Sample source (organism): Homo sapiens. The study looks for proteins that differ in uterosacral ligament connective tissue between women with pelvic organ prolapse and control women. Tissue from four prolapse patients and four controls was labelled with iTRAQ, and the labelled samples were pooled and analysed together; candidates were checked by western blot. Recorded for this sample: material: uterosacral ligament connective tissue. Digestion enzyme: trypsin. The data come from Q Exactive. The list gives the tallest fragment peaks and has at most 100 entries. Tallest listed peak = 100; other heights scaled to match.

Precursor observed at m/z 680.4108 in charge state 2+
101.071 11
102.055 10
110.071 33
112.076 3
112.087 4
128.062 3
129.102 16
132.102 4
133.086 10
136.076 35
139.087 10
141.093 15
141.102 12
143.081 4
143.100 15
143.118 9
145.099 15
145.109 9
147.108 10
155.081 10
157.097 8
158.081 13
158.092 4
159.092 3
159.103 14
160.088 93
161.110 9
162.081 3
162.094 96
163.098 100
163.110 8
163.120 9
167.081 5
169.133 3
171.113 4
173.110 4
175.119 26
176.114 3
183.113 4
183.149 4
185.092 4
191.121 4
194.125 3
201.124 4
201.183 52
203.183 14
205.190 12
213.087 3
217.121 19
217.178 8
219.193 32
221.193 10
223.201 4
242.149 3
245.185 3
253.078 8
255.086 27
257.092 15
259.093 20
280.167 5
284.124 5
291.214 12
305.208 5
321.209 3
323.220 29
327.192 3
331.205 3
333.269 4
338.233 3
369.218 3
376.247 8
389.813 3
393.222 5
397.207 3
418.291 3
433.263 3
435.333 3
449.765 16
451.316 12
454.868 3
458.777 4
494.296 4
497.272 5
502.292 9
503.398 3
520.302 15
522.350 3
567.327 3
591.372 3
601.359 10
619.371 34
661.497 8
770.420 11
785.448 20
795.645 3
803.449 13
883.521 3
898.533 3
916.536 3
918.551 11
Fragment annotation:
* 132.102 = y1
* 245.185 = y2
* 376.247 = b1
* 433.263 = b2
* 502.292 = b3-H2O
* 520.302 = b3
* 591.372 = a4
* 601.359 = b4-H2O
* 619.371 = b4
* 785.448 = b6-H2O
* 803.449 = b6
* 898.533 = b7-H2O
* 916.536 = b7
Candidate sequences:
* [iTRAQ8plex]-AGSVPSLAAGLL (85%)
Molecular formula: C54[13C]7H106N15[15N]O18
Calculated mass: 1358.8076 Da
Matched intensity: 11%
Backbone bonds with an ion: 8 of 11
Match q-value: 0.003
Organism: Homo sapiens
Observed mass: 1358.807 Da
Termini: one end was not made by the enzyme